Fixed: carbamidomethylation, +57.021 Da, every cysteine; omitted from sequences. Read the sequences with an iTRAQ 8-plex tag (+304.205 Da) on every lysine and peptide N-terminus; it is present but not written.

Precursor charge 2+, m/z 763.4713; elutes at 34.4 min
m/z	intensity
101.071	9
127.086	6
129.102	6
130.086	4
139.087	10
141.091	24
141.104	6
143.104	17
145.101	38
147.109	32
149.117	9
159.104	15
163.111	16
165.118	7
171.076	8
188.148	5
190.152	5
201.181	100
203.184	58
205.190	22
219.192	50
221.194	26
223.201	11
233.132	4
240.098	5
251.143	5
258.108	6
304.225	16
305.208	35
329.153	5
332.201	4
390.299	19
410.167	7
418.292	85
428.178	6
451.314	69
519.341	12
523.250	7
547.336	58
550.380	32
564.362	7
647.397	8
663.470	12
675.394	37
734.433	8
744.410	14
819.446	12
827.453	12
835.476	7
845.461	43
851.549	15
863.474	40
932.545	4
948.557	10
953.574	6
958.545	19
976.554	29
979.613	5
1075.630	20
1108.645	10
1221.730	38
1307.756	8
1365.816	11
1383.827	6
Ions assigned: 451.314: y1 +K | 550.380: y2 +V | 663.470: y3 +I | 851.549: y5 +ST | 979.613: y6 +Q | 1108.645: y7 +E | 418.292: b1 +L | 547.336: b2 +E | 675.394: b3 +Q | 863.474: b5 +ST | 976.554: b6 +I | 1075.630: b7 +V | 744.410: b4-H2O | 845.461: b5-H2O | 958.545: b6-H2O | 390.299: a1 | 519.341: a2 | 647.397: a3 | 835.476: a5 | 948.557: a6 | 240.098: internal EQ-H2O | 258.108: internal EQ | 101.071: Imm-Q | 305.208: whole tag
Leading candidate: LEQSTIVK (99%)
PTMs: only the fixed ones
Chemical formula: C54[13C]14H120N16[15N]2O20
Monoisotopic mass: 1524.9337 Da
Explained intensity: 48%
Bond coverage: 6 of 7
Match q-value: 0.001
Precursor neutral mass: 1524.928 Da

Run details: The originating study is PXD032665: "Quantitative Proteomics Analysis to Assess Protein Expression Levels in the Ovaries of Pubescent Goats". Taxon: Capra hircus. Sample details: strain: Anhui white goat; material: ovary; itraq mix: prepubertal and pubertal ovaries. The sample was digested using trypsin. Spectra from Q Exactive HF.